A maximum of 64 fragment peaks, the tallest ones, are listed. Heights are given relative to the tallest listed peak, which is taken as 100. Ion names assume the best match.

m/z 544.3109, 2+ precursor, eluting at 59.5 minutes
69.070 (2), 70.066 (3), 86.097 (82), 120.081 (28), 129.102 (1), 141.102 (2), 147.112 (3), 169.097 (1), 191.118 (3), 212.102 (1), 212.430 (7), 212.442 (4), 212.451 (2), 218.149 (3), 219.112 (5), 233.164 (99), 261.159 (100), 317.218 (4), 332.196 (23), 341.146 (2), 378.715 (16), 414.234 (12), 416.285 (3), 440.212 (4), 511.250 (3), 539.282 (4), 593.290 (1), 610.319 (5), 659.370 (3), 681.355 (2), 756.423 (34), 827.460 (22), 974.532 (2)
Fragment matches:
* 147.112 = y1
* 218.149 = y2
* 317.218 = y3
* 416.285 = y4
* 659.370 = y6
* 756.423 = y7
* 378.715 = y7++
* 827.460 = y8
* 414.234 = y8++
* 974.532 = y9
* 261.159 = b2
* 332.196 = b3
* 129.102 = y1-H2O
* 233.164 = a2
* 141.102 = int(AP-CO)
* 169.097 = int(AP)
* 191.118 = int(FA-CO)
* 212.102 = int(PN)
* 219.112 = int(FA)
* 341.146 = int(PNE)
* 440.212 = int(PNEV)
* 539.282 = int(PNEVV)
* 610.319 = int(PNEVVA)
* 70.066 = imm. P
* 86.097 = imm. L/I
* 120.081 = imm. F
Peptide matches:
* IFAPNEVVAK (firm, 99%)
Molecular formula: C51H82N12O14
Monoisotopic mass: 1086.6073 Da
Mass error: -0.1 ppm
Share of listed intensity explained: 96%
Backbone bonds with an ion: 8 of 9
Protein match: 60S ribosomal protein L20 (CNAG_04726, J9VTC1)
Location: 29-38
Protein's organism: Cryptococcus neoformans
Precursor neutral mass: 1086.607 Da

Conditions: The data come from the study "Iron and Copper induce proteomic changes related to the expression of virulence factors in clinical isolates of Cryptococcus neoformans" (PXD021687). Taxon: Cryptococcus neoformans VNI. Sample conditions: strain: clinical isolate 2807 (VNI); material: cytoplasmic protein extract of yeast cells; medium: minimal medium. Protease used: trypsin. The peptides were measured on Q Exactive HF.